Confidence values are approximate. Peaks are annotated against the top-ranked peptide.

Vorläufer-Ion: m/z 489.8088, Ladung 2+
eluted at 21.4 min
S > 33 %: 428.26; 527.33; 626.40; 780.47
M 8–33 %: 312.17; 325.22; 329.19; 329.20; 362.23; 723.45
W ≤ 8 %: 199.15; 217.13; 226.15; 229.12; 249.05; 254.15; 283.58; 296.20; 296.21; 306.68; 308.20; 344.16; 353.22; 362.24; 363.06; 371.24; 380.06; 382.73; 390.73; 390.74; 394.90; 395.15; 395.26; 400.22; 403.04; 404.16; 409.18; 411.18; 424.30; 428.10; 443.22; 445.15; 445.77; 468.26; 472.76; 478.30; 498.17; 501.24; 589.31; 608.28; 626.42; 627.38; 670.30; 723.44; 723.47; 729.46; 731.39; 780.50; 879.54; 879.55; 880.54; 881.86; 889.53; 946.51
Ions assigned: 199.15 (b2); 254.15 (VGP internal); 296.20 (PVV internal); 312.17 (y3-NH3); 325.22 (a4); 329.20 (y3); 353.22 (b4); 362.23 (y7++); 390.74 (y8++); 428.26 (y4); 527.33 (y5); 626.40 (y6); 723.45 (y7); 729.46 (b8-H2O); 780.47 (y8); 879.54 (y9)
Proposed sequence: VVGPVVVPRG
Estimated probability: 99%
Mods: none | Formula: C45H79N13O11 | Precursor mass error: +0.9 ppm | Backbone bonds with an ion: 7 of 9 | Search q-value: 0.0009 | Measured neutral mass: 977.603 Da

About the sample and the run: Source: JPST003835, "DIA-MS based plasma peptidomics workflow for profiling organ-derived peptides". Sample organism: Mus musculus. The study builds a DIA-MS peptidomics workflow for mouse plasma, using organ-derived peptides to make empirical spectral libraries. Peptide extracts from plasma and eleven organs were acquired by DDA and DIA, used to build libraries, and then applied to plasma DIA data. Conditions of this sample: material: plasma; extract: endogenous peptide extract. Was there a digestion step? No, the peptides were measured without protease treatment. Instrument = timsTOF HT.